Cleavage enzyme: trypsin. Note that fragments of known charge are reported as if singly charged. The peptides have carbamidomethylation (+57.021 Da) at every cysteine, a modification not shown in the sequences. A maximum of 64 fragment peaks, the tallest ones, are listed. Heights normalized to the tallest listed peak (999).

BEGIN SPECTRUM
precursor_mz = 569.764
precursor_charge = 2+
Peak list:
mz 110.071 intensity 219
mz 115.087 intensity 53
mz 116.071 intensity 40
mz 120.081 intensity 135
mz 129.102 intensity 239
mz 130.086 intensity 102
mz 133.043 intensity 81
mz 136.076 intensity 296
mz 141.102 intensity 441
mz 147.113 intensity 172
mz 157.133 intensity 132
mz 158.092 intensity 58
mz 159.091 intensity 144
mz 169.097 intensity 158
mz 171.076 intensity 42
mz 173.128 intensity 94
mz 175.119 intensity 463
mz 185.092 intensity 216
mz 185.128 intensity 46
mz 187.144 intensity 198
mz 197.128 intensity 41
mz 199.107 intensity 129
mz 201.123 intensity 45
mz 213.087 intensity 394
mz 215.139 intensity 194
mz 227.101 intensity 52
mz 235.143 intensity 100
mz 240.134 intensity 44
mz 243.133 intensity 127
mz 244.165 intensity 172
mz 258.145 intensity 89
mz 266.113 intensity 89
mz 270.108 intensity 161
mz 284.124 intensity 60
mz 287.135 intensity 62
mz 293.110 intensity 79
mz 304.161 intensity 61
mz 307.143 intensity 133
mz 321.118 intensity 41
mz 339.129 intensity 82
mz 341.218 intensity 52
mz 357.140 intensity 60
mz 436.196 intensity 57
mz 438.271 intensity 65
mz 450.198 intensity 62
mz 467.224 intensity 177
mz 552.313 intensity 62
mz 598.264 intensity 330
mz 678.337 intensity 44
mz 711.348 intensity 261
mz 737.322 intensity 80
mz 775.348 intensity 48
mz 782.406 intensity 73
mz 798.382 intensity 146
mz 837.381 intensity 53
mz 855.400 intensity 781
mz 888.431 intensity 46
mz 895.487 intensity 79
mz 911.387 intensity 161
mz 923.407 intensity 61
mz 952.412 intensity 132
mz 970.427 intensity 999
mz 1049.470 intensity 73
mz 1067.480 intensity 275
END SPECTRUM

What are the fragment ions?
136.076 imm. Y | 141.102 a2 | 158.092 y1-NH3 | 169.097 b2 | 173.128 int. SL-CO | 175.119 y1 | 185.092 int. PD-CO | 201.123 int. SL | 213.087 int. PD | 240.134 int. GSL-H2O | 258.145 int. GSL | 266.113 b3-H2O | 270.108 int. PDG | 284.124 b3 | 287.135 y2-NH3 | 304.161 y2 | 357.140 int. PDGS | 450.198 y3-NH3 | 467.224 y3 | 598.264 y4 | 711.348 y5 | 798.382 y6 | 855.400 y7 | 952.412 y8-H2O | 970.427 y8 | 1049.470 y9-H2O | 1067.480 y9

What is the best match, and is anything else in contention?
APDGSLMYER
Estimated probability: 99%

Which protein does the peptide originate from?
LOW QUALITY PROTEIN: metastasis-associated protein MTA3 (LOC118275262, A0A9R0DQG8, Spodoptera frugiperda), residues 641 to 650 (shared; other genes: 2).

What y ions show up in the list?
y1, y2, y3, y4, y5, y6, y7, y8 and y9.

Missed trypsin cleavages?
None present.

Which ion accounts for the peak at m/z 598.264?
At m/z 598.264: y4, corresponding to the last 4 residues (MYER), charge 1+.